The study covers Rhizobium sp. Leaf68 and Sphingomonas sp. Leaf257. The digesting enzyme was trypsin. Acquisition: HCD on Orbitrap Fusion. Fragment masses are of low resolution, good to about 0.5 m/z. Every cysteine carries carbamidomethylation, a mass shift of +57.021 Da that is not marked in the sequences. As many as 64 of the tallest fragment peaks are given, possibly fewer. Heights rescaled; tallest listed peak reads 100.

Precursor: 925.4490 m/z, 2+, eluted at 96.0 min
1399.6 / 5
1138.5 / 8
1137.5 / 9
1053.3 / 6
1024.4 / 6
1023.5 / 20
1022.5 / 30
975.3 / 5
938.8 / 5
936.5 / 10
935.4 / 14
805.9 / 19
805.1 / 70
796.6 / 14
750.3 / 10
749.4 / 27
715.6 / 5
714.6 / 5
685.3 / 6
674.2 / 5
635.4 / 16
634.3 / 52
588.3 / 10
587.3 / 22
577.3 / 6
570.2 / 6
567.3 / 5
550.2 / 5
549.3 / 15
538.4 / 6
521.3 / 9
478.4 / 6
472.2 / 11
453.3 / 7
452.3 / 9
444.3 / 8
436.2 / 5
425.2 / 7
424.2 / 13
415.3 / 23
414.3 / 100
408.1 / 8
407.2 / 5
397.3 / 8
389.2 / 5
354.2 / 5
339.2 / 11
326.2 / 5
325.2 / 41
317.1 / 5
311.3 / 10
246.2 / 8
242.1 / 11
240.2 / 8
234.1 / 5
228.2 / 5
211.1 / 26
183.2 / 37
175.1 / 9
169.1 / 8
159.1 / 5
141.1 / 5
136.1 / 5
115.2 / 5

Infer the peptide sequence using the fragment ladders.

Neutral mass 1848.883 Da (precursor m/z 925.4490, 2+).

y series from the C-terminal end, starting value H2O + H+ (19.018):
y1 175.1: +156.1 = R
y2 246.2: +71.1 = A
y3 317.1: +70.9 = A
y4 414.3: +97.2 = P
y5 577.3: +163.0 = Y
y6 634.3: +57.0 = G
y7 749.4: +115.1 = D
y8 935.4: +186.0 = W
y9 1022.5: +87.1 = S
y10 1137.5: +115.0 = D
MH+ - last y ion: 712.4 = an unresolved gap

b-ion ladder, read starting at the N-terminus, from a single proton (1.007):
b ion 242.1: +241.1 = possibly K/Q + L/I
b ion 339.2: +97.1 = P
b ion 452.3: +113.1 = L/I

Joining the ladders at b 452.3 and y 1137.5: 261.1 = possibly C(+57.02) + T, or F + N, or M(+15.99) + N

These singly charged ions give only part of the sequence: <241.1>PL<261.1>DSWDGYPAAR. L = Leu or Ile.

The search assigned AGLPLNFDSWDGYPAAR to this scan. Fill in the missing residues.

- AGL: calculated 241.143, observed 241.1
- NF: calculated 261.111, observed 261.1
The whole peptide comes to 1848.879 Da, against 1848.883 measured.

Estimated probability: 0.99
Fragment matches:
- imm Y, 136.1
- imm W, 159.1
- y1, 175.1
- y2-H2O, 228.2
- b3, 242.1
- y2, 246.2
- a4, 311.3
- y3, 317.1
- b4, 339.2
- y4-NH3, 397.3
- y4, 414.3
- y4 isotope, 415.3
- a5, 424.2
- b5, 452.3
- a6, 538.4
- b6-NH3, 549.3
- b6-NH3 isotope, 550.2
- y5, 577.3
- y6, 634.3
- y6 isotope, 635.4
- a7, 685.3
- y7, 749.4
- y7 isotope, 750.3
- y14++, 805.1
- y8, 935.4
- y8 isotope, 936.5
- y9, 1022.5
- y9 isotope, 1023.5
- y10, 1137.5
- y10 isotope, 1138.5